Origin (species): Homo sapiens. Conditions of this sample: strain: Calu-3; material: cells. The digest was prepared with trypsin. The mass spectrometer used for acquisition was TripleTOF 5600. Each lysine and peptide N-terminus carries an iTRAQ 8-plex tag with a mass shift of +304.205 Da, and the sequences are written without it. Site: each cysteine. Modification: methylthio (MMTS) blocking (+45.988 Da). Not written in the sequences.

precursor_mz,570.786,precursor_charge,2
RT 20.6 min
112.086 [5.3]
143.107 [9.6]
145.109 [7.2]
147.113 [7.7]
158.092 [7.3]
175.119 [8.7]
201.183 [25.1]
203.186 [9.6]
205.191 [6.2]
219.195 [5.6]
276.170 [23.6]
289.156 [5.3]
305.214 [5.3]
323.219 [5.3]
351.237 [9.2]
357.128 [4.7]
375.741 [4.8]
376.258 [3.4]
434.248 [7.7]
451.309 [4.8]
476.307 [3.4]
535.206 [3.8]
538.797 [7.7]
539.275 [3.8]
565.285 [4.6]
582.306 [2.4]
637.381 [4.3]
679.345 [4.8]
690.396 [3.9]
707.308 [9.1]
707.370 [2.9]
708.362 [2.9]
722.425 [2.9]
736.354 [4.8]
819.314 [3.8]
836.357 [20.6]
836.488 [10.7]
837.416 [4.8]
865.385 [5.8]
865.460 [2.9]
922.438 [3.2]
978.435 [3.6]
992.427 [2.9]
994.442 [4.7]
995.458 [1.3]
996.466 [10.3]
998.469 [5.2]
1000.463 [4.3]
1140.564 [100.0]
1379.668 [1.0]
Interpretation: EMNGETR
Conf.: secure
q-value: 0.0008
Peak labels: 112.09 = R-17 immonium, 158.09 = y1-17, 175.12 = y1, 276.17 = y2, 434.25 = b1, 565.29 = b2, 679.35 = b3, 707.31 = y6, 708.36 = a4, 736.35 = b4, 865.39 = b5